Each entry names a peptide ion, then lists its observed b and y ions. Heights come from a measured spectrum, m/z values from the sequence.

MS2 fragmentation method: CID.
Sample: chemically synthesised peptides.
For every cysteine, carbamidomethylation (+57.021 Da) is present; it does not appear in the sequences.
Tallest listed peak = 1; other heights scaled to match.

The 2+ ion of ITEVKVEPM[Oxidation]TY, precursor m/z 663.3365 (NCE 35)
- 215.139 : 0.040 b2
- 283.129 : 0.090 y2
- 344.182 : 0.030 b3
- 430.164 : 0.020 y3
- 443.250 : 0.100 b4
- 522.276 : 0.050 b9++
- 527.217 : 0.910 y4
- 556.271 : 0.030 y9++
- 571.345 : 0.050 b5
- 572.800 : 0.290 b10++
- 606.794 : 0.030 y10++
- 670.413 : 0.080 b6
- 755.328 : 0.070 y6
- 799.456 : 1.000 b7
- 883.423 : 0.120 y7
- 896.509 : 0.020 b8
- 982.491 : 0.080 y8
- 1043.544 : 0.170 b9
- 1111.534 : 0.170 y9
- 1144.592 : 0.020 b10
- 1212.582 : 0.020 y10

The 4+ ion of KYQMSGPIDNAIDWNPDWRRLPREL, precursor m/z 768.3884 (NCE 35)
- 292.166 : 0.040 b2
- 375.893 : 0.070 y8+++
- 420.224 : 0.020 b3
- 446.586 : 0.010 y10+++
- 470.296 : 0.020 y7++
- 484.600 : 0.010 y11+++
- 510.745 : 0.060 b9++
- 514.298 : 0.020 y4
- 546.627 : 0.250 y12+++
- 551.265 : 0.030 b4
- 563.336 : 0.120 y8++
- 567.766 : 0.020 b10++
- 584.969 : 0.020 y13+++
- 603.285 : 0.080 b11++
- 622.664 : 0.030 y14+++
- 627.382 : 0.020 y5
- 638.297 : 0.050 b5
- 646.343 : 0.050 y15+++
- 659.827 : 0.020 b12++
- 669.375 : 0.030 y10++
- 684.357 : 0.210 y16+++
- 695.318 : 0.050 b6
- 717.340 : 0.030 b13++
- 722.699 : 0.070 y17+++
- 726.397 : 0.050 y11++
- 760.394 : 0.080 y18+++
- 792.745 : 0.070 y19+++
- 810.380 : 0.280 b14++
- 811.752 : 0.170 y20+++
- 815.390 : 0.020 b20+++
- 819.437 : 0.360 y12++
- 840.763 : 0.250 y21+++
- 867.401 : 0.060 b15++
- 876.950 : 0.150 y13++
- 884.443 : 0.530 y22+++
- 885.436 : 0.050 b22+++
- 905.455 : 0.040 b8
- 915.928 : 0.040 b16++
- 927.129 : 0.360 y23+++
- 933.492 : 0.130 y14++
- 969.011 : 0.020 y15++
- 973.441 : 0.010 b17++
- 980.484 : 0.020 b24+++
- 981.484 : 1.000 y24+++
- 1020.482 : 0.060 b9
- 1026.032 : 0.170 y16++
- 1066.481 : 0.010 b18++
- 1083.546 : 0.050 y17++
- 1134.525 : 0.010 b10
- 1140.088 : 0.010 y18++
- 1188.614 : 0.030 y19++
- 1205.562 : 0.030 b11
- 1217.125 : 0.020 y20++
- 1260.641 : 0.040 y21++
- 1318.646 : 0.010 b12
- 1326.161 : 0.040 y22++
- 1327.650 : 0.020 b22++
- 1433.673 : 0.030 b13

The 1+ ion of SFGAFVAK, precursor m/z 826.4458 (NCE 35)
- 235.108 : 0.026 b2
- 292.129 : 0.154 b3
- 317.218 : 0.718 y3
- 363.166 : 0.282 b4
- 464.287 : 1.000 y4
- 510.235 : 0.820 b5
- 535.324 : 0.282 y5
- 592.345 : 1.000 y6
- 609.303 : 0.872 b6
- 680.340 : 0.410 b7
- 739.414 : 0.103 y7

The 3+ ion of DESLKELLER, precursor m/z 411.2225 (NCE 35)
- 175.119 : 0.040 y1
- 209.126 : 0.040 y3++
- 245.077 : 0.270 b2
- 265.668 : 0.030 y4++
- 304.162 : 0.160 y2
- 330.190 : 0.040 y5++
- 332.109 : 0.030 b3
- 351.669 : 0.020 b6++
- 394.237 : 0.180 y6++
- 417.246 : 0.180 y3
- 445.193 : 0.010 b4
- 450.779 : 0.140 y7++
- 464.753 : 0.030 b8++
- 494.295 : 1.000 y8++
- 530.330 : 0.040 y4
- 558.817 : 0.030 y9++
- 659.372 : 0.020 y5
- 702.330 : 0.050 b6
- 815.415 : 0.030 b7

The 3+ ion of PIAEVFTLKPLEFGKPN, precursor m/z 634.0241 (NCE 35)
- 211.144 : 0.083 b2
- 230.114 : 0.067 y2
- 282.181 : 0.067 b3
- 411.224 : 0.117 b4
- 415.230 : 0.033 y4
- 451.243 : 0.283 y8++
- 510.292 : 0.117 b5
- 515.290 : 0.150 y9++
- 562.298 : 0.083 y5
- 571.832 : 0.033 y10++
- 622.356 : 0.017 y11++
- 657.361 : 0.067 b6
- 691.341 : 0.067 y6
- 695.890 : 0.283 y12++
- 745.424 : 0.167 y13++
- 758.408 : 0.050 b7
- 804.425 : 0.033 y7
- 809.946 : 0.250 y14++
- 845.464 : 1.000 y15++
- 871.492 : 0.100 b8
- 884.506 : 0.050 b16++
- 901.478 : 0.433 y8
- 999.587 : 0.067 b9
- 1029.573 : 0.033 y9

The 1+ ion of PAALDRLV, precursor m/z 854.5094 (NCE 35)
- 240.134 : 0.020 b3
- 353.218 : 0.080 b4
- 387.271 : 0.750 y3
- 468.245 : 0.240 b5
- 502.298 : 0.040 y4
- 615.382 : 0.050 y5
- 624.346 : 1.000 b6
- 686.420 : 0.110 y6
- 737.430 : 0.880 b7
- 757.457 : 0.130 y7

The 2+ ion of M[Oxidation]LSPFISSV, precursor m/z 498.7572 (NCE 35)
- 205.118 : 0.130 y2
- 261.127 : 0.130 b2
- 292.150 : 0.520 y3
- 348.159 : 0.150 b3
- 405.234 : 0.120 y4
- 445.212 : 0.050 b4
- 552.303 : 0.040 y5
- 592.280 : 0.130 b5
- 649.356 : 0.270 y6
- 705.364 : 1.000 b6
- 736.388 : 0.050 y7
- 792.396 : 0.260 b7
- 849.472 : 0.020 y8
- 879.428 : 0.260 b8

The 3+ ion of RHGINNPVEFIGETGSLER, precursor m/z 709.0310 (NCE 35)
- 294.167 : 0.040 b2
- 304.162 : 0.020 y2
- 346.683 : 0.020 b6++
- 395.209 : 0.040 b7++
- 417.246 : 0.060 y3
- 424.709 : 0.010 y8++
- 444.744 : 0.110 b8++
- 464.273 : 0.030 b4
- 481.251 : 0.030 y9++
- 504.278 : 0.100 y4
- 509.265 : 0.200 b9++
- 554.785 : 0.070 y10++
- 561.299 : 0.240 y5
- 578.316 : 0.070 b5
- 582.799 : 0.480 b10++
- 619.307 : 0.070 y11++
- 639.341 : 1.000 b11++
- 662.347 : 0.190 y6
- 667.852 : 0.220 b12++
- 668.841 : 0.060 y12++
- 692.359 : 0.190 b6
- 717.367 : 0.030 y13++
- 732.373 : 0.210 b13++
- 774.389 : 0.070 y14++
- 782.897 : 0.450 b14++
- 789.411 : 0.050 b7
- 791.389 : 0.110 y7
- 811.408 : 0.180 b15++
- 831.410 : 0.050 y15++
- 848.411 : 0.580 y8
- 854.924 : 0.040 b16++
- 887.952 : 0.050 y16++
- 888.480 : 0.050 b8
- 911.466 : 0.060 b17++
- 916.463 : 0.040 y17++
- 961.495 : 0.130 y9
- 975.987 : 0.060 b18++
- 984.992 : 0.020 y18++
- 1017.522 : 0.050 b9
- 1108.563 : 0.070 y10
- 1164.591 : 0.030 b10
- 1237.606 : 0.080 y11

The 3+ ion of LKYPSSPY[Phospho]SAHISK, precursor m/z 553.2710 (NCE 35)
- 234.145 : 0.010 y2
- 242.186 : 0.130 b2
- 338.687 : 0.010 b6++
- 347.229 : 0.020 y3
- 387.213 : 0.020 b7++
- 405.250 : 0.130 b3
- 484.288 : 0.010 y4
- 491.723 : 0.190 y8++
- 508.728 : 0.040 b8++
- 535.239 : 0.130 y9++
- 578.755 : 0.030 y10++
- 589.334 : 0.010 b5
- 627.282 : 0.270 y11++
- 642.357 : 0.030 y6
- 656.292 : 0.030 b11++
- 676.366 : 0.050 b6
- 708.813 : 1.000 y12++
- 712.834 : 0.010 b12++
- 756.350 : 0.020 b13++
- 773.419 : 0.050 b7
- 982.439 : 0.040 y8

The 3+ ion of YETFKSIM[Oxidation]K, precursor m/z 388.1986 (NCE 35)
- 147.113 : 0.080 y1
- 247.636 : 0.070 y4++
- 293.113 : 0.250 b2
- 294.148 : 0.070 y2
- 311.683 : 0.040 y5++
- 335.166 : 0.040 b5++
- 378.682 : 0.300 b6++
- 394.161 : 0.020 b3
- 407.232 : 0.020 y3
- 435.224 : 0.020 b7++
- 435.741 : 1.000 y7++
- 494.264 : 0.120 y4
- 500.263 : 0.520 y8++
- 508.742 : 0.020 b8++
- 541.229 : 0.010 b4
- 622.359 : 0.040 y5
- 669.324 : 0.010 b5

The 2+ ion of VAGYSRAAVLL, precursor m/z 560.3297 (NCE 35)
- 171.113 : 0.020 b2
- 228.134 : 0.010 b3
- 245.186 : 0.320 y2
- 344.254 : 0.080 y3
- 388.706 : 0.060 b8++
- 391.198 : 0.030 b4
- 415.292 : 0.020 y4
- 438.240 : 0.240 b9++
- 446.766 : 0.030 y8++
- 475.277 : 0.090 y9++
- 478.230 : 0.030 b5
- 486.329 : 0.160 y5
- 494.782 : 0.980 b10++
- 510.795 : 0.060 y10++
- 634.331 : 0.030 b6
- 642.430 : 0.030 y6
- 705.368 : 0.050 b7
- 729.462 : 0.120 y7
- 776.405 : 0.290 b8
- 875.473 : 1.000 b9
- 892.525 : 0.020 y8
- 949.547 : 0.200 y9
- 988.557 : 0.120 b10
- 1020.584 : 0.020 y10